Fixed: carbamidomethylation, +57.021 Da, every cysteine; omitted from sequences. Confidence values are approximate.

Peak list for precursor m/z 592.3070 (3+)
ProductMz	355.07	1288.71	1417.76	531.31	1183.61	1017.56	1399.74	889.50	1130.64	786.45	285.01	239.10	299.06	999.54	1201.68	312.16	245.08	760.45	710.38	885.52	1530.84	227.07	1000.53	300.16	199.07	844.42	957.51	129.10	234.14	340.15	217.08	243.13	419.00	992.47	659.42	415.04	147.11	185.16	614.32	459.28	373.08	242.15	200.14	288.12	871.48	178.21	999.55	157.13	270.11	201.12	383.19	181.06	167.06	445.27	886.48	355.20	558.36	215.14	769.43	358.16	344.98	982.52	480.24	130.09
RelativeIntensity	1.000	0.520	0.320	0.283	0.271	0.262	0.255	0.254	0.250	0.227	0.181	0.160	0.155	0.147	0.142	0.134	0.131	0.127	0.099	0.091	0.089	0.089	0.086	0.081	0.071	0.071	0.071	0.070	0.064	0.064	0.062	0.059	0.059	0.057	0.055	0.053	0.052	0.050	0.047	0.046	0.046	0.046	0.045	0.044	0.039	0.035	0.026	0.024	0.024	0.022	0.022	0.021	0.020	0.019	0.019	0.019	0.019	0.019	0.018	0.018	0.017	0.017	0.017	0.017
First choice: EDIESALQETKPSLSK
Match confidence: 99%
Could also be: none
Modifications: none
Error: -0.3 ppm
Intensity explained: 52%
Backbone bonds with an ion: 12 of 15
Protein match: Peroxisomal ATPase PEX1 (LOC113493089, A0A7E5VEH8)
Neutral mass: 1773.899 Da
Order taken from the database: E1-D2, P12-L14
Marked peaks:
m/z 129.10: y1-H2O
m/z 130.09: y1-NH3
m/z 147.11: y1
m/z 201.12: int. SL
m/z 215.14: int. IE-CO
m/z 217.08: a2
m/z 227.07: b2-H2O
m/z 234.14: y2
m/z 242.15: int. LQ
m/z 243.13: int. IE
m/z 245.08: b2
m/z 270.11: int. ESA-H2O
m/z 288.12: int. ESA
m/z 340.15: b3-H2O
m/z 358.16: b3
m/z 531.31: y5
m/z 659.42: y6
m/z 760.45: y7
m/z 871.48: y8-H2O
m/z 889.50: y8
m/z 999.54: y9-H2O
m/z 1000.53: y9-NH3
m/z 1017.56: y9
m/z 1130.64: y10
m/z 1201.68: y11
m/z 1288.71: y12
m/z 1399.74: y13-H2O
m/z 1417.76: y13
m/z 1530.84: y14

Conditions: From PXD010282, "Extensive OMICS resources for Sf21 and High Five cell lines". Organisms in this study: Spodoptera frugiperda and Trichoplusia ni. The sample: strain: High Five; material: cells; extract: tryptic peptides, high pH reversed-phase prefractionated; method: MaxQuant Andromeda peak list, HCD FTMS. Enzymatic digestion was performed using trypsin. Note that fragments of known charge are reported as if singly charged.